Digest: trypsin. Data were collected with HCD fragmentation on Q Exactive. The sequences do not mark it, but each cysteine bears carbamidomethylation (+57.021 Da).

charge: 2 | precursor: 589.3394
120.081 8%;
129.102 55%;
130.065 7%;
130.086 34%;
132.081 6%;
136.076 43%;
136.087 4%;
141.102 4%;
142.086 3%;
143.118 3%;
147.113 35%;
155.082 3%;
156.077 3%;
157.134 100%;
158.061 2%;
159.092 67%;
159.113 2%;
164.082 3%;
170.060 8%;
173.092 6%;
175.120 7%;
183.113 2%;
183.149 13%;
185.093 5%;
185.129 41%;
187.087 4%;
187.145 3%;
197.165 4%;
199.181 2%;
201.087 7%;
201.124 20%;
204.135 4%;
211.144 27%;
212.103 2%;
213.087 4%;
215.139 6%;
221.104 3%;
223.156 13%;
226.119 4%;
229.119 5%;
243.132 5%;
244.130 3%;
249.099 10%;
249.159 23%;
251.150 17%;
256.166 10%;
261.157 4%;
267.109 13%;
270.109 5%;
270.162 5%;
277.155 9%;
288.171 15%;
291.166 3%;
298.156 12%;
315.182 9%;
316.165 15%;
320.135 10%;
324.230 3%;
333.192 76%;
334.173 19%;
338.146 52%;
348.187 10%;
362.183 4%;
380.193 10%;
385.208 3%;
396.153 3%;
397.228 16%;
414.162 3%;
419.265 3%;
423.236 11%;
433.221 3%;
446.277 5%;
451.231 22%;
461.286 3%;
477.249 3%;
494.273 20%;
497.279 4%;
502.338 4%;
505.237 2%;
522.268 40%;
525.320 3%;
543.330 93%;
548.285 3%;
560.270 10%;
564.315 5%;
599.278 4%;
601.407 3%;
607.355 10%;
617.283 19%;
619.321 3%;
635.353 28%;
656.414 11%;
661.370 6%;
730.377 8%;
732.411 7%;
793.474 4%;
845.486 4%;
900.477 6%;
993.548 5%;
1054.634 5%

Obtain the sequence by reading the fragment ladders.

At charge 2+, a precursor m/z of 589.3394 gives a neutral mass of 1176.664 Da.

y ions read from the C-terminal end; the starting point is water plus a proton (19.018):
y1 147.113: +128.095 = K
y2 333.192: +186.079 = W
y3 446.277: +113.085 = L/I
y4 543.330: +97.053 = P
y5 656.414: +113.084 = L/I
y6 793.474: +137.060 = H
y8 993.548: +200.074 = perhaps A + E (order unknown)
How far from the last y ion to MH+? 184.12 = perhaps A + L/I (order unknown)

b fragments, read from the N-terminus, starting with one proton (1.007):
b2 185.129: +184.122 = perhaps A + L/I (order unknown)
b3 256.166: +71.037 = A
b4 385.208: +129.042 = E
b5 522.268: +137.060 = H
b6 635.353: +113.085 = L/I
b7 732.411: +97.058 = P
b8 845.486: +113.075 = L/I
Last b ion to whole peptide (MH+, less water): 314.17 = perhaps K + W (order unknown)

Reading, N- to C-terminus: <gap 184.122>AEHLPLWK (unresolved stretches are given as masses). Any L could be I.

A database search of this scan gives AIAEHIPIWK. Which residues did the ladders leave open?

184.122 = AI (calculated 184.121)
The peptide's calculated mass is 1176.666 Da.

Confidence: very strong
Peaks accounted for: 129.102 y1-18, 130.086 y1-17, 147.113 y1, 157.134 a2, 159.092 imm(W), 173.092 internal AE-28, 183.149 internal IP-28, 185.129 b2, 201.087 internal AE, 211.144 internal IP, 223.156 internal HI-28, 249.099 internal EH-18, 251.150 internal HI, 256.166 b3, 267.109 internal EH, 315.182 y2-18, 316.165 y2-17, 320.135 internal AEH-18, 324.230 internal IPI, 333.192 y2, 338.146 internal AEH, 362.183 internal EHI-18, 380.193 internal EHI, 385.208 b4, 446.277 y3, 451.231 internal IAEH, 461.286 internal HIPI, 477.249 internal EHIP, 494.273 a5, 497.279 y8^2, 522.268 b5, 525.320 y4-18, 543.330 y4, 607.355 a6, 635.353 b6, 656.414 y5, 732.411 b7, 793.474 y6, 845.486 b8, 993.548 y8